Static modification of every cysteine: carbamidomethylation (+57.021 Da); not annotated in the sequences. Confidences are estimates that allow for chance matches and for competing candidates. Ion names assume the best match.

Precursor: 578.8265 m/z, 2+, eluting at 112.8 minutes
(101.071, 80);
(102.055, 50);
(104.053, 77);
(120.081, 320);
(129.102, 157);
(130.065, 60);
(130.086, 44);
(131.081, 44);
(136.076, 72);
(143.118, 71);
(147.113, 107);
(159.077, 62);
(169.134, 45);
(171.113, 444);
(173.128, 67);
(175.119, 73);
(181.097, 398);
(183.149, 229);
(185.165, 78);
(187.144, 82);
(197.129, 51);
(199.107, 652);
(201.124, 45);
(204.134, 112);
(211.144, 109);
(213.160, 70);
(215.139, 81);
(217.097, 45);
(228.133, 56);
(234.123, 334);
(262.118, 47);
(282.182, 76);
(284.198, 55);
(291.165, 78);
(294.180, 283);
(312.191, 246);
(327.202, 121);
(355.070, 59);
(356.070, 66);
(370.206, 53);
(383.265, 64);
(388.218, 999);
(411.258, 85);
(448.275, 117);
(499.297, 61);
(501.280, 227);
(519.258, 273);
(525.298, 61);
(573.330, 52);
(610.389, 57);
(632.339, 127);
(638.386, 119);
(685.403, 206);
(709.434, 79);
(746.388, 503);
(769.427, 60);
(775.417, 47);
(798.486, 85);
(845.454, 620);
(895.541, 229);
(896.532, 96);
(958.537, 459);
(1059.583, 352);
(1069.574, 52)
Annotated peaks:
* 147.113 = y1 +K
* 204.134 = y2 +G
* 291.165 = y3 +S
* 388.218 = y4 +P
* 519.258 = y5 +M
* 632.339 = y6 +L
* 746.388 = y7 +N
* 845.454 = y8 +V
* 958.537 = y9 +I
* 1059.583 = y10 +T
* 199.107 = b2 +PT
* 312.191 = b3 +I
* 411.258 = b4 +V
* 525.298 = b5 +N
* 638.386 = b6 +L
* 769.427 = b7 +M
* 129.102 = y1-H2O
* 130.086 = y1-NH3
* 370.206 = y4-H2O
* 181.097 = b2-H2O
* 294.180 = b3-H2O
* 171.113 = a2
* 284.198 = a3
* 383.265 = a4
* 610.389 = a6
* 185.165 = internal IV-CO
* 187.144 = internal TI-CO
* 197.129 = internal TI-H2O
* 213.160 = internal IV
* 215.139 = internal TI
* 228.133 = internal NL
* 327.202 = internal IVN
* 104.053 = Imm-M
Call: PTIVNLMPSGK (confidence 99%)
PTMs: none; Elemental formula: C51H89N13O15S; Calculated monoisotopic mass: 1155.6322 Da; Error: +5.4 ppm; Matched intensity: 69%; Cleavages seen: 10 of 10; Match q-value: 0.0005; Residues whose order the peaks leave open: none

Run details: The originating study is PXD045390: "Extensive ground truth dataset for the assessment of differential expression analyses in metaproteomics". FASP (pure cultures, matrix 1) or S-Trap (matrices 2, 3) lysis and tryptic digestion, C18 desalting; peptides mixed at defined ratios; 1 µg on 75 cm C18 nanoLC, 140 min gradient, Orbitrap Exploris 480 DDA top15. Enzyme: trypsin. The mass spectrometer used was Orbitrap Exploris 480, with HCD as the fragmentation method.